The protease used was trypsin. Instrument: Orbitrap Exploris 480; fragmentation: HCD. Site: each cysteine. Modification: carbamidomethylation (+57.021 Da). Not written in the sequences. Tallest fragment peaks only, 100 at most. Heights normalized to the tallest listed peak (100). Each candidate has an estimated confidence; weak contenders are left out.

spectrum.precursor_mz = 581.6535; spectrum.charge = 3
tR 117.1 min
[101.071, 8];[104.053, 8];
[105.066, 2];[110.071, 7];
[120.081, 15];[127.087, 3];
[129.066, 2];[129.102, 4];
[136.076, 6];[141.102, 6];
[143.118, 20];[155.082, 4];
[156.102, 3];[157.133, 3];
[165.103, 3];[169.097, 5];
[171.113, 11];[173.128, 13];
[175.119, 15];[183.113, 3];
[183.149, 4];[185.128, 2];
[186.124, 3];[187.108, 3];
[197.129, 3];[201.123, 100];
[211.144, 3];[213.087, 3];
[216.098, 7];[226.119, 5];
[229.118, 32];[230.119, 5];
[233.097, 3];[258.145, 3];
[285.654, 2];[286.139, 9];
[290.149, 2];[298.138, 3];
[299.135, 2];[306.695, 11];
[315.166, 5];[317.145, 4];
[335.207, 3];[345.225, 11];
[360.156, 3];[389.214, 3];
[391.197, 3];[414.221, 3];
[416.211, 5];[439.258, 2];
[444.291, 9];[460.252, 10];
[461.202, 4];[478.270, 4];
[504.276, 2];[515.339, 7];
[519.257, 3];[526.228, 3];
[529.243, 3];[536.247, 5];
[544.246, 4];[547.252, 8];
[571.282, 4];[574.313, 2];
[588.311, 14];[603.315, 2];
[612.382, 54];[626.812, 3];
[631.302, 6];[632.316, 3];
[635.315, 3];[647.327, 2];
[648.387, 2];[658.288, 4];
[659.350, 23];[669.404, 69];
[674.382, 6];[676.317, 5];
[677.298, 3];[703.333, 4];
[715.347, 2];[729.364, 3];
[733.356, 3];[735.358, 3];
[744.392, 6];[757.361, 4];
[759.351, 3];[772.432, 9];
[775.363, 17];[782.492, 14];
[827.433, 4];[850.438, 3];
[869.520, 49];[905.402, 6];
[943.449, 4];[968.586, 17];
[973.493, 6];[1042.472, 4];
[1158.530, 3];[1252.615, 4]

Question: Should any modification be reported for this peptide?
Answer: No, there is none to report.

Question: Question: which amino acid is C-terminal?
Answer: Arginine, symbol R.

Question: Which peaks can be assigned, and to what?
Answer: a2 at 201.123 | y7 at 669.404 | y6 at 612.382 | y9 at 869.520 | b2 at 229.118 | internal IG-CO at 143.118 | b7 at 775.363 | y10 at 968.586 | y1 at 175.119 | y8 at 782.492 | internal IG at 171.113 | y6(2+) at 306.695 | y3 at 345.225 | y4 at 444.291 | immonium M at 104.053 | internal TN at 216.098 | internal PA-CO at 141.102 | internal PA at 169.097 | internal TTNV at 416.211 | b2 13C at 230.119 | internal GPA at 226.119 | internal TNV at 315.166 | b6-H2O at 658.288 | internal TTN at 317.145 | internal GP at 155.082 | b7-H2O at 757.361 | b9-H2O at 943.449 | b5-H2O at 544.246 | b4 at 461.202 | b3 at 360.156 | internal GP-CO at 127.087 | internal MT at 233.097 | internal SIG at 258.145 | y7(2+) at 335.207 | internal VS at 187.108 | internal TTN-H2O at 299.135

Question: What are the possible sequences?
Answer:
* DIMTTNVVSIGPAVGIR (99%)

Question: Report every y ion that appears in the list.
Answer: y1, y3, y4, y6, y7, y8, y9 and y10.

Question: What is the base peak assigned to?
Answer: The peak at m/z 201.123 belongs to a2, i.e. the first 2 residues (DI), charge 1+, minus CO.

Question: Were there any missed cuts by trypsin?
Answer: Zero.

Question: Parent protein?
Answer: CBS domain-containing protein (pRL90009, Q1M8W5, Rhizobium johnstonii), residues 5 to 21.